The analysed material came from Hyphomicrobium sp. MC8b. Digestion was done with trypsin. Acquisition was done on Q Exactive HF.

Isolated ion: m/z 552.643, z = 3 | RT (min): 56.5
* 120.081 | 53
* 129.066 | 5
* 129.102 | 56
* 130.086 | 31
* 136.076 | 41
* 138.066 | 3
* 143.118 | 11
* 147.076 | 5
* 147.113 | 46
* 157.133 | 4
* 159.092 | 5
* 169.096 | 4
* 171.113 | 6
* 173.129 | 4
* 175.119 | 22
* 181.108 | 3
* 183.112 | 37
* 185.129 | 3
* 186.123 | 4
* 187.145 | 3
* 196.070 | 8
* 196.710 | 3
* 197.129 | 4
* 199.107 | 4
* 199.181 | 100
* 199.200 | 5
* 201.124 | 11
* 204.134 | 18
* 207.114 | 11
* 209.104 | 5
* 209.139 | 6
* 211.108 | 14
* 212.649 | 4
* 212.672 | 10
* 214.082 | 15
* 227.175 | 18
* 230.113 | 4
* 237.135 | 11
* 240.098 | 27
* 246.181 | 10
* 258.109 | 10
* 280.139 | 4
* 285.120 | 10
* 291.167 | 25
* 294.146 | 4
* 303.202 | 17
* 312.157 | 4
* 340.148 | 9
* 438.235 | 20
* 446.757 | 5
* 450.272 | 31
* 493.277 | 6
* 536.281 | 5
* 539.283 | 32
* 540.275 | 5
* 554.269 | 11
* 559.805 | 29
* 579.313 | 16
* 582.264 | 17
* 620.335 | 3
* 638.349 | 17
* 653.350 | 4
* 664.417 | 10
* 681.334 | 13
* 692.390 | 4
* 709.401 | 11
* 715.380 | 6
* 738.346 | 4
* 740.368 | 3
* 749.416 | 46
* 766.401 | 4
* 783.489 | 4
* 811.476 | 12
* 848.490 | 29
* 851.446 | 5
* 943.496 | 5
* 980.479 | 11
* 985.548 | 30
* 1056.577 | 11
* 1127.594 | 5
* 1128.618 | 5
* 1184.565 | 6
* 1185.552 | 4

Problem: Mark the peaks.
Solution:
m/z 147.113: y1
m/z 246.181: y2
m/z 303.202: y3
m/z 450.272: y4
m/z 579.313: y5
m/z 692.390: y6
m/z 749.416: y7
m/z 848.490: y8
m/z 985.548: y9
m/z 493.277: y9^2
m/z 1056.577: y10
m/z 715.380: y15^2
m/z 227.175: b2
m/z 129.102: y1-H2O
m/z 130.086: y1-NH3
m/z 199.181: a2
m/z 230.113: int. SAA
m/z 280.139: int. AAH
m/z 120.081: imm(F)

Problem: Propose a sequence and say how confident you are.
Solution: IIGSSAAAHVGIEFGVK
Chance of being right: 99%

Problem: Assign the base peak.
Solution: m/z 199.181 is a2: the first 2 residues (II), charge 1+, minus CO.

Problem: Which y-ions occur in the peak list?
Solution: y1, y2, y3, y4, y5, y6, y7, y8, y9, y10 and y15.

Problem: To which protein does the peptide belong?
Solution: Nodulation protein E (SAMN04488557_4115, A0A1I7NWP3, Hyphomicrobium facile), residues 146 to 162 (not unique: other genes encoding it, 1).

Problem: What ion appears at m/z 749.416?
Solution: It is y7 at m/z 749.416: the last 7 residues (GIEFGVK), charge 1+.